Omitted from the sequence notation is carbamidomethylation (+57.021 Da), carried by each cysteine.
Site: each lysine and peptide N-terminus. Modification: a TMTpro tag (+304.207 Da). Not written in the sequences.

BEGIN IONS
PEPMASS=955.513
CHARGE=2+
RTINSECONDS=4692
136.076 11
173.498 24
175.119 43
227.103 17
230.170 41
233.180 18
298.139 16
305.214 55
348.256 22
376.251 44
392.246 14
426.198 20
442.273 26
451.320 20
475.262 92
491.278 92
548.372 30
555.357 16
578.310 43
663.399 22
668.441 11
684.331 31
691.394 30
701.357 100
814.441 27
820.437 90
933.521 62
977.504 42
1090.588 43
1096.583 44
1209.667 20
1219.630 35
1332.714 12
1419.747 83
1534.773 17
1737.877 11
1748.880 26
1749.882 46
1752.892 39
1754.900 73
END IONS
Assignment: ADSIEIYIPEAQTR
Match probability: 99%
Modified residues: only the fixed ones
Share of listed intensity explained: 74%
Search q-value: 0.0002
Order taken from the database: P9-E10, A11-T13
Marked peaks:
m/z 175.12: y1 +R
m/z 475.26: y4 +AQT
m/z 701.36: y6 +PE
m/z 814.44: y7 +I
m/z 977.50: y8 +Y
m/z 1090.59: y9 +I
m/z 1219.63: y10 +E
m/z 1332.71: y11 +I
m/z 1419.75: y12 +S
m/z 1534.77: y13 +D
m/z 376.25: b1 +A
m/z 491.28: b2 +D
m/z 578.31: b3 +S
m/z 691.39: b4 +I
m/z 820.44: b5 +E
m/z 933.52: b6 +I
m/z 1096.58: b7 +Y
m/z 1209.67: b8 +I
m/z 684.33: y6-NH3
m/z 348.26: a1
m/z 663.40: a4
m/z 227.10: int(PE)
m/z 298.14: int(PEA)
m/z 426.20: int(PEAQ)
m/z 136.08: imm(Y)
m/z 305.21: whole tag

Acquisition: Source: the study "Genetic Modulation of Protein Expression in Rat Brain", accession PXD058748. Taxon: Rattus norvegicus. Sample details: material: whole brain. Peptides were generated by digestion with trypsin. The spectra come from Orbitrap Fusion, and fragmentation was by HCD.